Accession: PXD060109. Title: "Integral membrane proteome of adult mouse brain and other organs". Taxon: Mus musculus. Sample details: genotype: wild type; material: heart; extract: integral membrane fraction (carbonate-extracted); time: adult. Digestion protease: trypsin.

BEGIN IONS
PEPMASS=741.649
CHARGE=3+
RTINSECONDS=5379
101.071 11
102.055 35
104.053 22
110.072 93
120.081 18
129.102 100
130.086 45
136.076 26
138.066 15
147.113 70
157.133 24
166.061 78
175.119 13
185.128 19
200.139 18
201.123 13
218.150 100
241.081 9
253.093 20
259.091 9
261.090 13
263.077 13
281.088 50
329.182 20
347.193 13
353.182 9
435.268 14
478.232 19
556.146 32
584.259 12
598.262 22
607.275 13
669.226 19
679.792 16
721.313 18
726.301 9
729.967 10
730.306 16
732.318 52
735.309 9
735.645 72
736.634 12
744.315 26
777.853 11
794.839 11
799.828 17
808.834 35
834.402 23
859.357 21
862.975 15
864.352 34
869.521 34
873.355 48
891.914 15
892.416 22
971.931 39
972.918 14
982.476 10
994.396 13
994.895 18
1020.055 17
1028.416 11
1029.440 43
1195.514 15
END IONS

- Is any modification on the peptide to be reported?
  Yes. Modification list: formylation on the N-terminus and carbamidomethylation on C3.

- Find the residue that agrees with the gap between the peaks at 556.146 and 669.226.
  The two peaks differ by 113.080; this matches leucine or isoleucine (L/I), residue mass 113.084.

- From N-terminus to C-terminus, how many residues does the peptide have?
  It has 17 residues.

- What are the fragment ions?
  101.071,imm. Q
102.055,imm. E
104.053,imm. M
110.072,imm. H
129.102,y1-H2O
130.086,y1-NH3
136.076,imm. Y
138.066,a1
147.113,y1
166.061,b1
200.139,y2-H2O
201.123,y2-NH3
218.150,y2
241.081,internal EE-H2O
253.093,a2
259.091,internal EE
261.090,internal EM
263.077,b2-H2O
281.088,b2
329.182,y3-H2O
347.193,y3
478.232,y4
556.146,b4
598.262,b9++
607.275,y5
669.226,b5
679.792,b10++
721.313,y11++
735.309,b11-H2O++
735.645,prec-H2O+++
744.315,b11++
777.853,y12++
799.828,b12-H2O++
808.834,b12++
834.402,y13++
864.352,b13-H2O++
873.355,b13++
891.914,y14++
892.416,y14++ isotope
971.931,y15++
994.396,b15-H2O++
994.895,b15-H2O++ isotope
1028.416,y8
1029.440,y16++
1195.514,b9

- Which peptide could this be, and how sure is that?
  (fo)-HDC(cam)DLLREQYEEEMEAK
Reliability: probable

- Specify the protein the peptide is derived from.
  Myosin-6 (Myh6, Q02566), residues 1340 to 1356.

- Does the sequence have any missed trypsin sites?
  The count is 1, after R7.

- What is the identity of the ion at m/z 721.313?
  mz=721.313; ion=y11++; description=the last 11 residues (REQYEEEMEAK), charge 2+

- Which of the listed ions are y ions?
  y1, y2, y3, y4, y5, y8, y11, y12, y13, y14, y15 and y16.